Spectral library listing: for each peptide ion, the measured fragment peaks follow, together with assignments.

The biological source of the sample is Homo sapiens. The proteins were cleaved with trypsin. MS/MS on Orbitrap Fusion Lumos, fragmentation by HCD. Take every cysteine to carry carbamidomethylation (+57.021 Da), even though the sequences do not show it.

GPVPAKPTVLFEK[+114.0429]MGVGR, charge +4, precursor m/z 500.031
	175.118; 87 y1
	176.217; 73
	178.218; 999
	187.143; 72
	226.155; 152 a3
	232.141; 119 y2
	233.165; 186
	254.148; 120 b3
	388.231; 383 y4
	519.271; 500 y5
	542.807; 86
	576.345; 94
	581.994; 146 y15+++
	618.840; 172
	665.823; 116
	707.449; 122
	740.369; 120
	761.412; 198 y6
	762.425; 88
	815.442; 80 y14-NH3++
	847.517; 90
	854.499; 88
	866.454; 79
	887.529; 144
	890.453; 191 y7
	918.520; 104
	1037.520; 113 y8
Est. probability: 0.99

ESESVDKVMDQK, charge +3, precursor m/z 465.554
	126.054; 480
	129.102; 999 y1-H2O
	130.086; 158 y1-NH3
	147.112; 372 y1
	159.112; 463 internal SV-CO
	171.076; 877
	178.208; 429
	178.228; 264
	181.060; 204
	187.106; 147 internal SV
	189.086; 332 a2
	199.071; 724 b2-H2O
	217.081; 207 b2
	226.118; 285
	244.129; 388 internal DK
	246.157; 146
	257.161; 535 y2-H2O
	258.145; 846 y2-NH3
	275.171; 803 y2
	310.103; 153
	343.198; 161 internal VDK
	362.026; 199
	390.198; 245 y3
	397.134; 247
	409.236; 206
	415.149; 185 b4-H2O
	432.219; 402 y7++
	489.279; 151
	496.207; 161
	521.240; 738 y4
	525.268; 509 y9++
	580.784; 255 y10-H2O++
	589.265; 236
	620.308; 543 y5
	640.334; 168
	703.375; 227
	748.398; 247 y6
	775.366; 222
	818.400; 361
	863.428; 434 y7
Est. probability: 0.99